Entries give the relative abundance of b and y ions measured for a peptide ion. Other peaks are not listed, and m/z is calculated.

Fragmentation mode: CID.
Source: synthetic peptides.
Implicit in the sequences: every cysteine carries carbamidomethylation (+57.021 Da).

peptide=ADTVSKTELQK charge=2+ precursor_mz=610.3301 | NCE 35
517.298:1000 y(4)
833.473:583 y(7)
618.346:133 y(5)
746.441:130 y(6)
1073.547:92 b(10)
388.255:90 y(3)
288.119:86 b(3)
466.774:81 y(8)(2+)
932.541:80 y(8)
832.405:74 b(8)
945.489:64 b(9)
574.812:63 y(10)(2+)
417.240:59 y(7)(2+)
474.219:31 b(5)
703.362:25 b(7)
1033.589:23 y(9)
387.187:20 b(4)
275.171:18 y(2)
187.071:10 b(2)
473.248:7 b(9)(2+)
373.724:6 y(6)(2+)
537.277:5 b(10)(2+)
416.706:3 b(8)(2+)
1148.616:1 y(10)

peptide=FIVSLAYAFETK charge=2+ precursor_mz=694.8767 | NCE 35
829.409:1000 y(7)
1128.594:464 y(10)
1029.525:439 y(9)
560.344:427 b(5)
758.372:407 y(6)
564.800:373 y(10)(2+)
942.493:326 y(8)
261.160:190 b(2)
631.381:189 b(6)
595.309:149 y(5)
447.260:114 b(4)
524.271:103 y(4)
360.228:91 b(3)
794.445:82 b(7)
865.482:65 b(8)
1141.593:64 b(10)
515.266:47 y(9)(2+)
1012.550:45 b(9)
248.160:29 y(2)
1241.678:27 y(11)
377.203:22 y(3)
1242.641:19 b(11)
621.342:18 y(11)(2+)
415.208:8 y(7)(2+)

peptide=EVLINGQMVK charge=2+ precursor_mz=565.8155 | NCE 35
676.345:1000 y(6)
789.429:354 y(7)
902.513:292 y(8)
451.760:250 y(8)(2+)
377.222:93 y(3)
342.202:93 b(3)
229.118:73 b(2)
455.286:71 b(4)
754.409:70 b(7)
984.518:68 b(9)
395.218:49 y(7)(2+)
246.181:41 y(2)
505.280:34 y(4)
885.450:27 b(8)
501.294:10 y(9)(2+)
626.351:9 b(6)
338.676:3 y(6)(2+)
562.302:3 y(5)
1001.581:2 y(9)
569.329:1 b(5)

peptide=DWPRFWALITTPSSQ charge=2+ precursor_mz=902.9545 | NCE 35
418.193:1000 y(4)
1185.620:953 b(9)
1387.716:868 b(11)
752.401:588 y(13)(2+)
1072.536:551 b(8)
620.289:424 y(6)
733.373:404 y(7)
1286.668:282 b(10)
519.241:273 y(5)
959.452:160 b(7)
846.457:160 y(8)
888.415:86 b(6)
845.441:66 y(14)(2+)
917.494:54 y(9)
702.336:32 b(5)
829.920:28 b(14)(2+)
1103.573:27 y(10)
555.267:24 b(4)
1503.795:20 y(13)
1250.642:20 y(11)
1658.833:16 b(14)
593.314:15 b(9)(2+)
694.362:14 b(11)(2+)
1571.801:12 b(13)
321.140:10 y(3)
536.772:7 b(8)(2+)
786.404:6 b(13)(2+)
703.875:4 y(12)(2+)
742.888:4 b(12)(2+)
302.114:4 b(2)
1406.743:4 y(12)
399.166:1 b(3)
1484.769:1 b(12)
480.230:1 b(7)(2+)

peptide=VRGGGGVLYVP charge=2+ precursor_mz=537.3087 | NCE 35
479.777:1000 b(10)(2+)
958.547:267 b(10)
430.243:159 b(9)(2+)
859.478:111 b(9)
215.139:31 y(2)
491.286:18 y(4)
696.415:16 b(8)
484.263:10 b(6)
583.331:9 b(7)
292.169:7 b(7)(2+)
378.202:6 y(3)
348.711:4 b(8)(2+)
974.542:3 y(10)
818.441:3 y(9)
704.398:3 y(7)
313.198:2 b(3)
647.376:2 y(6)
256.177:1 b(2)
214.124:1 b(5)(2+)

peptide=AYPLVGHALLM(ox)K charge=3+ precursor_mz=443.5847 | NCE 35
547.823:1000 y(10)(2+)
235.108:100 b(2)
499.297:9 y(9)(2+)
393.221:7 y(7)(2+)
364.710:6 y(6)(2+)
544.313:5 b(5)
601.334:3 b(6)
332.160:2 b(3)
629.355:2 y(11)(2+)
591.821:2 b(11)(2+)
369.700:2 b(7)(2+)
407.232:1 y(3)
520.316:1 y(4)
785.434:1 y(7)
296.180:1 y(5)(2+)
294.148:1 y(2)
738.393:1 b(7)
461.761:1 b(9)(2+)
147.113:1 y(1)
728.412:1 y(6)
405.219:1 b(8)(2+)
1035.599:1 b(10)
809.430:1 b(8)
518.303:1 b(10)(2+)

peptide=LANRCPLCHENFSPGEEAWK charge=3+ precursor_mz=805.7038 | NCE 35
1041.960:1000 b(18)(2+)
756.845:999 b(12)(2+)
626.290:970 b(10)(2+)
683.311:624 b(11)(2+)
903.421:547 y(8)
816.389:534 y(7)
1164.532:523 y(10)
561.768:473 b(9)(2+)
941.920:426 b(16)(2+)
1050.489:379 y(9)
985.471:371 b(8)
715.820:277 y(12)(2+)
825.440:267 b(7)
1293.575:233 y(11)
719.336:191 y(6)
615.303:189 b(5)
1122.530:177 b(9)
533.272:170 y(4)
404.229:158 y(3)
333.192:148 y(2)
1058.970:128 y(17)(2+)
455.272:105 b(4)
712.356:101 b(6)
413.224:98 b(7)(2+)
900.904:90 y(15)(2+)
877.398:84 b(15)(2+)
795.836:75 y(13)(2+)
493.239:67 b(8)(2+)
647.291:63 y(11)(2+)
662.314:59 y(5)
1430.634:53 y(12)
1251.572:45 b(10)
1115.991:44 y(18)(2+)
525.748:43 y(9)(2+)
1599.715:43 b(13)
852.378:42 y(14)(2+)
980.919:42 y(16)(2+)
267.140:40 y(4)(2+)
848.888:40 b(14)(2+)
299.171:38 b(3)
1365.615:37 b(11)
1151.510:25 y(19)(2+)
1512.683:20 b(12)
356.682:14 b(6)(2+)
582.770:13 y(10)(2+)
308.155:8 b(5)(2+)
360.172:7 y(6)(2+)
1590.664:7 y(13)
452.214:6 y(8)(2+)
228.140:2 b(4)(2+)

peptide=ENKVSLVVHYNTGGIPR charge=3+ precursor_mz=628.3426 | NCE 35
706.886:1000 y(13)(2+)
756.420:832 y(14)(2+)
585.319:438 b(10)(2+)
507.759:353 y(9)(2+)
877.453:320 y(8)
877.489:320 y(16)(2+)
606.828:279 y(11)(2+)
714.389:271 y(7)
820.468:183 y(15)(2+)
557.294:181 y(10)(2+)
600.346:174 y(6)
663.370:164 y(12)(2+)
499.299:161 y(5)
435.258:89 b(8)(2+)
503.788:86 b(9)(2+)
1014.512:82 y(9)
272.172:81 y(2)
471.256:64 b(4)
336.190:57 b(6)(2+)
806.428:49 b(15)(2+)
442.277:42 y(4)
869.509:35 b(8)
642.341:22 b(11)(2+)
721.375:22 b(13)(2+)
1113.580:22 y(10)
372.188:19 b(3)
244.093:16 b(2)
385.256:14 y(3)
385.724:14 b(7)(2+)
770.441:14 b(7)
671.372:13 b(6)
1006.568:6 b(9)
749.886:6 b(14)(2+)
357.698:4 y(7)(2+)
186.598:4 b(3)(2+)
1169.631:3 b(10)
236.132:2 b(4)(2+)
175.119:2 y(1)